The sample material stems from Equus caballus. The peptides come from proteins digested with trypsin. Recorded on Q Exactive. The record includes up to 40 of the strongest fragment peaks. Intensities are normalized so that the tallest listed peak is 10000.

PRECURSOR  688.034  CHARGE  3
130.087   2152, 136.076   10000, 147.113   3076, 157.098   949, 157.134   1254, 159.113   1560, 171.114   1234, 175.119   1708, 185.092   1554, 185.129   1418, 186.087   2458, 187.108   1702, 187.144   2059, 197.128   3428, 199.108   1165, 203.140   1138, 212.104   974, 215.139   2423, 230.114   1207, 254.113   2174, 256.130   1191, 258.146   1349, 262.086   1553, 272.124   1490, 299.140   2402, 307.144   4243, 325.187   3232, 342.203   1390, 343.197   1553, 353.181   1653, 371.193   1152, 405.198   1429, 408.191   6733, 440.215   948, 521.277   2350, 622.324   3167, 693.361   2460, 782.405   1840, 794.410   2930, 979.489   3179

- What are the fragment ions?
  - 147.113: y1
- 307.144: y2
- 408.191: y3
- 521.277: y4
- 622.324: y5
- 693.361: y6
- 794.410: y7
- 979.489: y9
- 215.139: b2
- 343.197: b3
- 130.087: y1-NH3
- 197.128: b2-H2O
- 325.187: b3-H2O
- 782.405: b8-H2O
- 187.144: a2
- 157.098: PS-CO internal
- 157.134: AL-CO internal
- 159.113: SV-CO internal
- 171.114: VA internal
- 185.092: PS internal
- 185.129: AL internal
- 186.087: GQ internal
- 187.108: SV internal
- 212.104: TQ-H2O internal
- 230.114: TQ internal
- 254.113: PSS-H2O internal
- 258.146: SVA internal
- 262.086: TC[Carbamidomethyl] internal
- 272.124: PSS internal
- 371.193: PSSV internal

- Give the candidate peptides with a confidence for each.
  LTQPSSVSVALGQTATITC[Carbamidomethyl]K
Confidence in the match: 99%
Next best: nothing close

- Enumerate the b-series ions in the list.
  b2 and b3.